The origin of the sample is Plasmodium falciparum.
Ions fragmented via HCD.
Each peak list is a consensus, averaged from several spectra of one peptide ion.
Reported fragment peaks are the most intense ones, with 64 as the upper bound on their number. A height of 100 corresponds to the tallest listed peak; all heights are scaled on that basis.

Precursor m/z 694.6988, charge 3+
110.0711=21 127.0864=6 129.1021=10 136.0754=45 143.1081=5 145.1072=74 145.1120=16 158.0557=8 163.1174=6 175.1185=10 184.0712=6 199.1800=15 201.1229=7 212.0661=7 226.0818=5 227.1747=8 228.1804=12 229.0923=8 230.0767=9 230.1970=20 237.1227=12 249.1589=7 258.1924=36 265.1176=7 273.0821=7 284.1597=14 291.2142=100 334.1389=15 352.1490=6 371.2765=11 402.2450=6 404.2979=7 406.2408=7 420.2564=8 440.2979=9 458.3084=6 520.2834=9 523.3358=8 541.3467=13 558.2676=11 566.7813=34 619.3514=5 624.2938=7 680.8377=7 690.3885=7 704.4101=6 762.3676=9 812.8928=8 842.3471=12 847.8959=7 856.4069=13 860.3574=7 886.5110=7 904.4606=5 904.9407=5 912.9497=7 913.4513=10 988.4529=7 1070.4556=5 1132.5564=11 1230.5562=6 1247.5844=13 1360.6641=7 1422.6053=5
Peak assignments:
- y1, 291.21
- y2, 406.24
- y3, 520.28
- y8, 1132.56
- y8++, 566.78
- y9, 1247.58
- y9++, 624.29
- y10, 1360.66
- y10++, 680.84
- y11++, 762.37
- y12++, 812.89
- y13++, 856.41
- y14++, 912.95
- b1, 258.19
- b2, 371.28
- b3, 458.31
- y8-NH3++, 558.27
- y9-NH3, 1230.56
- y13-NH3++, 847.90
- b3-H2O, 440.30
- b4-H2O, 541.35
- b5-H2O, 704.41
- a1, 230.20
- internal-IS, 201.12
- internal-NN, 229.09
- internal-DN, 230.08
- internal-TY-CO, 237.12
- internal-TY, 265.12
- internal-STY-H2O, 334.14
- internal-STY, 352.15
- immonium Y, 136.08
- tag ion, 145.11
- y14++ M+1, 913.45
Best hit: (itraq4)-IISTYIDNNNNRNDK(itraq4), probability 99%
Formula: C82[13C]6H144N26[15N]2O30; Matched intensity: 68%; Cleavages seen: 10 of 14